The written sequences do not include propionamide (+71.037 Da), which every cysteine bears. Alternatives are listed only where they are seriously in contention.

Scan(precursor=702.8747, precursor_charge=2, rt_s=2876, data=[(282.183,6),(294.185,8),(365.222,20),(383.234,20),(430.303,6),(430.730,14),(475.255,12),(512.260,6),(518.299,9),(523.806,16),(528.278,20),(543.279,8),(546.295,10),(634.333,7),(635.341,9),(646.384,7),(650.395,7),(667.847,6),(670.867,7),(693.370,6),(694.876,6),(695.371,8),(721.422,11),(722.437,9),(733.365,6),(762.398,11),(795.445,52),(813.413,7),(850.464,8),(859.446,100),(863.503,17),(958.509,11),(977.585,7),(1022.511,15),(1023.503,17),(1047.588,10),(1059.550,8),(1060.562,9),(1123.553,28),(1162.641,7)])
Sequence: APITYPQGLAM(ox)AR, probability 90%
Calculated mass: 1403.7231 Da
Share of listed intensity explained: 58%
Bond coverage: 5 of 12
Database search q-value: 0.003
Protein match: Ras-related C3 botulinum toxin substrate 3 (RAC3, P60763)
Position in protein: 135-147
Species: Homo sapiens
Measured neutral mass: 1403.735 Da
Fragment annotation: b3 (282.183), b4-H2O (365.222), b4 (383.234), int PITY (475.255), a5 (518.299), b5-H2O (528.278), b5 (546.295), y6 (634.333), y7 (762.398), y8-CH4SO (795.445), y8 (859.446), y9-CH4SO (958.509), y9 (1022.511), y10 (1123.553)

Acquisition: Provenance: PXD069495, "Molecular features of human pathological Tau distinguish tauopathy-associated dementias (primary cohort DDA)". Sample origin: Homo sapiens. Sample conditions: material: cerebral cortex; clinical group: chronic traumatic encephalopathy; extract: sarkosyl-insoluble fraction. Protein digestion was performed with trypsin. Instrument | timsTOF Pro.